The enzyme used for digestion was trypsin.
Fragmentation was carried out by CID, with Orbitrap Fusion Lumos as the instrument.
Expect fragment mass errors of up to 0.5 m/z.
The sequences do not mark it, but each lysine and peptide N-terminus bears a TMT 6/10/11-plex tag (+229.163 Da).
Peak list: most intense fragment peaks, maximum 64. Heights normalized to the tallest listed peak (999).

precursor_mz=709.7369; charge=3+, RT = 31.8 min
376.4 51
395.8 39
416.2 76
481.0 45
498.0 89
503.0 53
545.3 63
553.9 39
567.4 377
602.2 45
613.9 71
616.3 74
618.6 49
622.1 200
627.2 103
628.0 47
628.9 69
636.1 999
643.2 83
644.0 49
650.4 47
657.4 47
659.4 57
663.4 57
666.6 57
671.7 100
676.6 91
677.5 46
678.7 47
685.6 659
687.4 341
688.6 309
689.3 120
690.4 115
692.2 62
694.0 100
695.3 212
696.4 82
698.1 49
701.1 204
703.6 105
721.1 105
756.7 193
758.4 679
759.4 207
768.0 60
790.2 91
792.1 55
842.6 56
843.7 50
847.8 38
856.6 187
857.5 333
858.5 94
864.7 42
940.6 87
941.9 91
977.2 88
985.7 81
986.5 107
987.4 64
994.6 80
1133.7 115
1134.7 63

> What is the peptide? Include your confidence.
* RFGTVLTEHVAAAELGAR (almost certain)

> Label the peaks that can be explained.
| m/z | ion |
|---|---|
| 636.1 | b9 2+ |
| 758.4 | y8 |
| 685.6 | b10 2+ |
| 567.4 | b8 2+ |
| 687.4 | y7 |
| 857.5 | y9 |
| 759.4 | y8 isotope |
| 756.7 | b12 2+ |
| 856.6 | b14 2+ |
| 1133.7 | b8 |
| 986.5 | b7-H2O |
| 721.1 | b11 2+ |
| 858.5 | y9 isotope |
| 941.9 | b16 2+ |
| 676.6 | b10-H2O 2+ |
| 498.0 | y10 2+ |
| 977.2 | b17 2+ |
| 994.6 | y10 |
| 416.2 | y4 |
| 616.3 | y6 |
| 987.4 | b7-H2O isotope |
| 545.3 | y5 |
| 1134.7 | b8 isotope |
| 663.4 | a4 |
| 792.1 | b13 2+ |
| 503.0 | b7 2+ |
| 395.8 | b5 2+ |